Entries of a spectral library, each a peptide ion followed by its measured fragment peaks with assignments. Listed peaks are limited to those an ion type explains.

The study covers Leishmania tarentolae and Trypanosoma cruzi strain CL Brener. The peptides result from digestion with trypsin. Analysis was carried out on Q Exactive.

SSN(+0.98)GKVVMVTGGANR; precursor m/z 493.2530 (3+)
[
m/z 104.053, Int. 85 (imm(M))
m/z 175.072, Int. 75 (b2+)
m/z 175.120, Int. 70 (y1+)
m/z 417.222, Int. 261 (y4+)
m/z 474.244, Int. 834 (y5+)
m/z 574.284, Int. 102 (b6+)
m/z 575.291, Int. 1000 (y6+)
m/z 673.355, Int. 337 (b7+)
m/z 804.393, Int. 505 (b8+)
m/z 904.468, Int. 78 (y9+)
]
Conf.: very likely, 95%

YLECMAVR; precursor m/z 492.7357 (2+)
[
m/z 72.081, Int. 34 (imm(V))
m/z 86.097, Int. 299 (imm(L/I))
m/z 136.076, Int. 1000 (imm(Y))
m/z 175.119, Int. 93 (y1+)
m/z 249.160, Int. 729 (a2+)
m/z 277.155, Int. 111 (b2+)
m/z 345.222, Int. 24 (y3+)
m/z 476.263, Int. 39 (y4+)
m/z 579.276, Int. 221 (y5+)
m/z 690.301, Int. 32 (y6-H2O+)
m/z 708.317, Int. 629 (y6+)
m/z 821.400, Int. 121 (y7+)
]
Conf.: near certain, 99%